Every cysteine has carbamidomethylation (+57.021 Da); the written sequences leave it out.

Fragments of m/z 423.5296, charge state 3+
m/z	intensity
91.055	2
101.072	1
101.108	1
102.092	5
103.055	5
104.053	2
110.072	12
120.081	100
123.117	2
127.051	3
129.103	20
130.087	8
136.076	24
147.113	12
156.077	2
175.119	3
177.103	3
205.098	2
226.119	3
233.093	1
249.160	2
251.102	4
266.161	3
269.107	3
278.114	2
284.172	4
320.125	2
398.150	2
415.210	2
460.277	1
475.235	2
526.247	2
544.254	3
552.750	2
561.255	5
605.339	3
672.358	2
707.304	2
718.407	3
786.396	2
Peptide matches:
#1 FGDYNKEMHK [confident, 99%]
Error: +1.1 ppm; Share of listed intensity explained: 85%; Bond coverage: 9 of 9; From protein: Ezrin (Ezr, P26040); Residues: 134-143; Organism: Mus musculus
Peaks accounted for: immonium F = 120.081 | immonium Y = 136.076 | y1-H2O = 129.103 | y1 = 147.113 | immonium H = 110.072 | y1-NH3 = 130.087 | y9²⁺ = 561.255 | y2 = 284.172 | y2-H2O = 266.161 | y4 = 544.254 | a2 = 177.103 | int MH = 269.107 | y7²⁺ = 475.235 | b2 = 205.098 | y6 = 786.396 | y3 = 415.210 | y4-H2O = 526.247 | immonium M = 104.053 | y5 = 672.358 | y9-NH3²⁺ = 552.750 | int YN = 278.114 | int EMH = 398.150 | b3 = 320.125 | b6-H2O = 707.304 | immonium K = 101.108

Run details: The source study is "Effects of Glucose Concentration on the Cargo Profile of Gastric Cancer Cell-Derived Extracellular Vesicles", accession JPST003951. Source organism: Mus musculus. Sample conditions: strain: GAN-KP gastric cancer cells; material: extracellular vesicles from conditioned medium. The proteins underwent trypsin digestion. Spectra were acquired on Q Exactive.